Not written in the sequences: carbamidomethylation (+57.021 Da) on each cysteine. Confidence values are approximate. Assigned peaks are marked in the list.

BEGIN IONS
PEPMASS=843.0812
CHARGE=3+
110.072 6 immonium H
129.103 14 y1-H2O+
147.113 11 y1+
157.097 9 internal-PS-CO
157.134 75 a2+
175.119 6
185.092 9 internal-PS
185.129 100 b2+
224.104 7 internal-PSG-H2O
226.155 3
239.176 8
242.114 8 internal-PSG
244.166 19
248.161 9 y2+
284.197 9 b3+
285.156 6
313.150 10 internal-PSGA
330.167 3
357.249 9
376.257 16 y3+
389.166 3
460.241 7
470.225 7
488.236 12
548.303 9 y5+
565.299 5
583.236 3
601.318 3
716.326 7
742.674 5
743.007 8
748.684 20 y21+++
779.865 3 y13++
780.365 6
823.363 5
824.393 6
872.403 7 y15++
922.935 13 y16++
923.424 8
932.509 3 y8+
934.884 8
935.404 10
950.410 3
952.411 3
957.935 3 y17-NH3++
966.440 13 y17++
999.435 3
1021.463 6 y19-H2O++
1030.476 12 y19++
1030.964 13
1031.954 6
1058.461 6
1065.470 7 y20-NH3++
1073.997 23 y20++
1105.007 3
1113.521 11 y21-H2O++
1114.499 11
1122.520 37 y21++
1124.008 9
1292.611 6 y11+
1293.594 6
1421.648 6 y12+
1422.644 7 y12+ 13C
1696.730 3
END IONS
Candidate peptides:
1. AIVPSGASTGQHEACELRDGDKTK (almost certain)
Chemical formula: C103H171N33O39S; Theoretical neutral mass: 2526.2133 Da; Precursor error: +3.4 ppm; Explained intensity: 68%; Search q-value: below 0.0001; Species: Neurospora crassa; Observed mass: 2526.222 Da

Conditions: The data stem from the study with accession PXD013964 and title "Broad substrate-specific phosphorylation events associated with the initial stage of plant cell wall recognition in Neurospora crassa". The sample comes from Neurospora crassa. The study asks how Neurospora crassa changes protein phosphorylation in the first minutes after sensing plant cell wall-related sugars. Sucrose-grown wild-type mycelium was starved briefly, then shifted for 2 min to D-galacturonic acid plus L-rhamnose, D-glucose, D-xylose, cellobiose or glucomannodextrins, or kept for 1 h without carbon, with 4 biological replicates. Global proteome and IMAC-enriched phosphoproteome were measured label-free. Sample details: strain: FGSC 2489; genotype: wild type; medium: Vogel's salts, pre-grown on 2% sucrose; treatment: D-xylose; dose: 2 mM; time: 2 minute. Protease: trypsin. Recorded on Q Exactive.